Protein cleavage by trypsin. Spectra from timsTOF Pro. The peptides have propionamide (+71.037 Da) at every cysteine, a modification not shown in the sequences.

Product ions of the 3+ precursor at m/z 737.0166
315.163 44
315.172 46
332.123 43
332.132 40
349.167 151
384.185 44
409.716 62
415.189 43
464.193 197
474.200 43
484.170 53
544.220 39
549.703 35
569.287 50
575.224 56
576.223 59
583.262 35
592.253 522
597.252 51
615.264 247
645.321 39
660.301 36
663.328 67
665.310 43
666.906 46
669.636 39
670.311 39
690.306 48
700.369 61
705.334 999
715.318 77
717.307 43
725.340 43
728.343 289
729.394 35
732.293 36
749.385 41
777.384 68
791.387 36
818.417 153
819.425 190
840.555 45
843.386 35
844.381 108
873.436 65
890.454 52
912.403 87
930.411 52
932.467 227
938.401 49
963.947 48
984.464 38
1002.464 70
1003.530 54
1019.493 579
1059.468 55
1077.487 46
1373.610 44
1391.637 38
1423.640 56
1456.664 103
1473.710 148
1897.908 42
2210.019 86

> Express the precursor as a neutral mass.
2208.028 Da; that is (m/z − 1.00728) times 3.

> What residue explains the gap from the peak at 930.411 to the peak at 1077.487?
Observed difference: 147.076. Matching residue: phenylalanine (F). Residue mass: 147.068.

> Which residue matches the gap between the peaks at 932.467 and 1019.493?
The step is 87.026; serine (S) has residue mass 87.032 and matches it.

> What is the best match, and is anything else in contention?
ADAEDLLDSFLSNILQDCR
Match probability: 0.99

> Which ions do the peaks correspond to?
705.334  y5
1019.493  y8
592.253  y4
728.343  b7
615.264  b6
932.467  y7
464.193  y3
818.417  y6
349.167  y2
912.403  b9-H2O
1002.464  y8-NH3
409.716  y6(2+)
575.224  y4-NH3
1059.468  b10-H2O
484.170  b5-H2O
930.411  b9
597.252  b6-H2O
1077.487  b10
1373.610  b13-H2O
1391.637  b13
843.386  b8